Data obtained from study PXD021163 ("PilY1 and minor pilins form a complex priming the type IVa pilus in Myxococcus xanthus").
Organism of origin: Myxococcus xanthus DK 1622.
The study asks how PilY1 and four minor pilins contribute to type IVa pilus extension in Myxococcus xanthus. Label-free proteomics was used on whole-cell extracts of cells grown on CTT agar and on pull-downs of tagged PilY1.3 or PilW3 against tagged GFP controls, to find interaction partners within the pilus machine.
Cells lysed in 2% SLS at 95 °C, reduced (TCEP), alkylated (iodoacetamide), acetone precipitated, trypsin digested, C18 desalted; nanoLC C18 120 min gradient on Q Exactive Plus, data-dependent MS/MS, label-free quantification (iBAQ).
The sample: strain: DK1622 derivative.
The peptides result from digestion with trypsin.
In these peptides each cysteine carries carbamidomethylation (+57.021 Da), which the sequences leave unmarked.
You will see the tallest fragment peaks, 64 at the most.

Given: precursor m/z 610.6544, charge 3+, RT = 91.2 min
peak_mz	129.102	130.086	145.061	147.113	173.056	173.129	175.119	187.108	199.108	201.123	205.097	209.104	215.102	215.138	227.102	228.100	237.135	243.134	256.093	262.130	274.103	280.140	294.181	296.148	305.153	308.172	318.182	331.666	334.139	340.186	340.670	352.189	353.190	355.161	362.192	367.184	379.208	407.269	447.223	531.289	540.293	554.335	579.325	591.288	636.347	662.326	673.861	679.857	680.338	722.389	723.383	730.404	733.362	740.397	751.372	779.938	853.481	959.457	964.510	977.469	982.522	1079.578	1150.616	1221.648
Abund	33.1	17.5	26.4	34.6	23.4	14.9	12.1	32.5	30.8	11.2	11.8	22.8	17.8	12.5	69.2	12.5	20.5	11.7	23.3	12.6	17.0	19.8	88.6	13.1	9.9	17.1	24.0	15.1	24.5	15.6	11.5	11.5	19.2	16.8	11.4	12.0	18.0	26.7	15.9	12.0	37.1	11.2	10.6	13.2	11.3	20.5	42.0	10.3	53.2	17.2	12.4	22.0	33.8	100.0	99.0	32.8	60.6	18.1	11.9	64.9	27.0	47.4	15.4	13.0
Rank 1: DGTVVHAAPEIEGFLFK
How sure: 99%
Mass error: +3.0 ppm; Cleavages seen: 13 of 16; Protein match: Glutamine synthetase (glnA, Q1DDV0); Position in protein: 155-171; Precursor neutral mass: 1828.941 Da; Order not fixed by the main ion series: D1-G2, E12-G13
What each peak is: 147.113 -> y1; 294.181 -> y2; 407.269 -> y3; 554.335 -> y4; 740.397 -> y6; 853.481 -> y7; 982.522 -> y8; 1079.578 -> y9; 540.293 -> y9++; 1150.616 -> y10; 1221.648 -> y11; 679.857 -> y12++; 173.056 -> b2; 274.103 -> b3; 305.153 -> b6++; 680.338 -> b7; 340.670 -> b7++; 751.372 -> b8; 977.469 -> b10; 129.102 -> y1-H2O; 130.086 -> y1-NH3; 722.389 -> y6-H2O; 362.192 -> y6-NH3++; 964.510 -> y8-H2O; 531.289 -> y9-H2O++; 256.093 -> b3-H2O; 355.161 -> b4-H2O; 591.288 -> b6-H2O; 296.148 -> b6-H2O++; 662.326 -> b7-H2O; 331.666 -> b7-H2O++; 733.362 -> b8-H2O; 367.184 -> b8-H2O++; 959.457 -> b10-H2O; 145.061 -> a2; 723.383 -> a8; 173.129 -> int TV-CO; 199.108 -> int PE-CO; 201.123 -> int TV; 205.097 -> int GF; 209.104 -> int HA; 215.138 -> int EI-CO; 227.102 -> int PE; 237.135 -> int VH; 243.134 -> int EI; 280.140 -> int HAA; 308.172 -> int VHA; 318.182 -> int GFL; 334.139 -> int EGF; 340.186 -> int PEI; 379.208 -> int VHAA; 447.223 -> int IEGF